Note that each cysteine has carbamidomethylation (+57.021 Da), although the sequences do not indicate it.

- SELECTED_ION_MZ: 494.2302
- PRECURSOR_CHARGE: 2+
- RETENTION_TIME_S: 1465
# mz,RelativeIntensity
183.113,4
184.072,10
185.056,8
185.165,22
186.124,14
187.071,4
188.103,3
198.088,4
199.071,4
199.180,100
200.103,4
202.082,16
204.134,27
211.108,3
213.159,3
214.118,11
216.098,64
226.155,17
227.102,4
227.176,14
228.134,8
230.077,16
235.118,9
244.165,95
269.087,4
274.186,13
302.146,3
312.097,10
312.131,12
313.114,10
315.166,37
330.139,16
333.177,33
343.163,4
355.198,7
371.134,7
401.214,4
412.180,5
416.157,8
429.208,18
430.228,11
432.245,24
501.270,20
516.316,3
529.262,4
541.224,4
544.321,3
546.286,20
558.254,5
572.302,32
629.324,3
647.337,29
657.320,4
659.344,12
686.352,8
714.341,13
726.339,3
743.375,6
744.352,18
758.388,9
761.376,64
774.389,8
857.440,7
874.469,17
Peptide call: NDWAAGEPK (0.99)
PTMs: none | Elemental formula: C43H62N12O15 | Calculated mass: 986.4458 Da | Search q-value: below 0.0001 | Species: Leishmania mexicana | Residues the ladder does not order: N1-D2, G6-E7, P8-K9
Fragment ions: 200.103 -> AAG internal | 202.082 -> a2 | 226.155 -> y2-H2O | 230.077 -> b2 | 244.165 -> y2 | 355.198 -> y3-H2O | 416.157 -> b3 | 430.228 -> y4 | 501.270 -> y5 | 572.302 -> y6 | 758.388 -> y7
Looks chimeric with: LLNTNVEGK, 2+, precursor 494.28. Ions: 204.134 -> y2 | 227.176 -> b2 | 333.177 -> y3 | 432.245 -> y4 | 546.286 -> y5 | 647.337 -> y6 | 761.376 -> y7 | 874.469 -> y8

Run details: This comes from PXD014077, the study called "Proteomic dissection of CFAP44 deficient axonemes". Source species: Leishmania mexicana MHOM/GT/2001/U1103. Enzyme used for proteolysis: trypsin. Note that the data were acquired on Q Exactive with HCD fragmentation.